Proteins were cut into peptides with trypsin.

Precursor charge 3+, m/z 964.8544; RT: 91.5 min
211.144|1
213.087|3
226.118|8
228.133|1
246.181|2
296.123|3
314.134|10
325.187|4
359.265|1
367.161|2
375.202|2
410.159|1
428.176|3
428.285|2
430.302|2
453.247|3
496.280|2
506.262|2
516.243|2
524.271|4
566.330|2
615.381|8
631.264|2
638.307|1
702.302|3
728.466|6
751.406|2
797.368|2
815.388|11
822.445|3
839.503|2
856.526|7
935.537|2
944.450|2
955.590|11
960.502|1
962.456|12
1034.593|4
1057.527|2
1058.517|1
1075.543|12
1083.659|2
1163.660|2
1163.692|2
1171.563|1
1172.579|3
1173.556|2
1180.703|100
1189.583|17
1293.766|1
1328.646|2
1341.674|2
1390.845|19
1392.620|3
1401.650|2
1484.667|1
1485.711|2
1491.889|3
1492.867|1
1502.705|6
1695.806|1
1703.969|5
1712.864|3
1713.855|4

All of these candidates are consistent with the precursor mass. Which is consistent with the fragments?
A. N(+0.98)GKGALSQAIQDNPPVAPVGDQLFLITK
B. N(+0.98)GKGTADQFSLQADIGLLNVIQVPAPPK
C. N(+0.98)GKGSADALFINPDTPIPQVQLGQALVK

Chosen: C (N(+0.98)GKGSADALFINPDTPIPQVQLGQALVK).

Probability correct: 95%
Ions assigned: int. PI = 211.144; int. PD = 213.087; int. PQ = 226.118; int. IN = 228.133; y2 = 246.181; int. PDT-H2O = 296.123; int. PDT = 314.134; int. INP = 325.187; y3 = 359.265; int. FIN = 375.202; b5-NH3 = 428.176; y4 = 430.302; int. PQVQ = 453.247; b6 = 516.243; int. PDTPI = 524.271; int. PQVQL = 566.330; y6 = 615.381; b7 = 631.264; b8 = 702.302; y7 = 728.466; b9-H2O = 797.368; b9 = 815.388; y8-NH3 = 839.503; y8 = 856.526; b10-H2O = 944.450; y9 = 955.590; b10 = 962.456; b11-H2O = 1057.527; b11-NH3 = 1058.517; b11 = 1075.543; y10 = 1083.659; y11-NH3 = 1163.692; b12-H2O = 1171.563; y11 = 1180.703; b12 = 1189.583; y13 = 1390.845; b14 = 1401.650; y14 = 1491.889; b15 = 1502.705; b17-NH3 = 1695.806; y16 = 1703.969; b17 = 1712.864; b17 13C = 1713.855